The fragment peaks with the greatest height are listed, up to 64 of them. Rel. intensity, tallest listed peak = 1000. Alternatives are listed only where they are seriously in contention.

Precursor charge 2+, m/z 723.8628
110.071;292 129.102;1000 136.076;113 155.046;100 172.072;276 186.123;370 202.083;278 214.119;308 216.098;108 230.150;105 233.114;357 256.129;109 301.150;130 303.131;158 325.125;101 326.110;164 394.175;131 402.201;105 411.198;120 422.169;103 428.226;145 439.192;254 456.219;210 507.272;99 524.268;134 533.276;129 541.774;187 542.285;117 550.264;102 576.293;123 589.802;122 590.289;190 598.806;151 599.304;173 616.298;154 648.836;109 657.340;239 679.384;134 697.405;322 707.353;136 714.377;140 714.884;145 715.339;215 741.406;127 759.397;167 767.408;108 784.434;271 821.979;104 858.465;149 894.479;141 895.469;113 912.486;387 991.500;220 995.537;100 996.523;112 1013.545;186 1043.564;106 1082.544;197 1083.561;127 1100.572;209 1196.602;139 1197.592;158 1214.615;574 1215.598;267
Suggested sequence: GNGNIKLSQTSNVD
Chance of being right: 99%
Mods: none
Elemental formula: C58H99N19O24
Theoretical neutral mass: 1445.7110 Da
Mass error: +0.0 ppm
Matched intensity: 65%
Backbone bonds with an ion: 9 of 13
From protein: Proliferating cell nuclear antigen (PCNA, P12004)
Location: 176-189
Species: Homo sapiens
Residues the ladder does not order: G1-N2, G3-I5, K6-L7
Fragment assignments: b12+ 1214.615, b9+ 912.486, internal NV-CO 186.123, y2+ 233.114, b7+ 697.405, internal NV 214.119, internal SN 202.083, b2+ 172.072, b8+ 784.434, b5-NH3+ 439.192, b13++ 657.340, y9+ 991.500, precursor-NH3++ 715.339, b5+ 456.219, b11+ 1100.572, b11-H2O+ 1082.544, b11-H2O++ 541.774, b10+ 1013.545, b12-NH3++ 599.304, b4-NH3+ 326.110, internal TSN 303.131, b12-NH3+ 1197.592, b12-H2O++ 598.806, a5+ 428.226, b9-H2O+ 894.479, b12-H2O+ 1196.602, b7-H2O+ 679.384, internal SNV 301.150, b11-NH3+ 1083.561, b11-NH3++ 542.285, b9-NH3+ 895.469, b10-NH3+ 996.523, b13-NH3++ 648.836, internal SQ 216.098, b8-NH3+ 767.408, internal TSNV 402.201, b4-H2O+ 325.125, b2-NH3+ 155.046, b10-H2O+ 995.537, b10++ 507.272

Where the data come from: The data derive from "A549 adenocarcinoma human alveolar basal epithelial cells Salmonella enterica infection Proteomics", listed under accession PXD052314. Species listed for the study: Escherichia coli and Homo sapiens. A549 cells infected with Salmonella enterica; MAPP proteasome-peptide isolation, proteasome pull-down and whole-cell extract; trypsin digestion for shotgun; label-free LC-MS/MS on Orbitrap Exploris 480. Note that the peptides were measured with no protease digestion. Spectra from Orbitrap Exploris 480, fragmentation method HCD.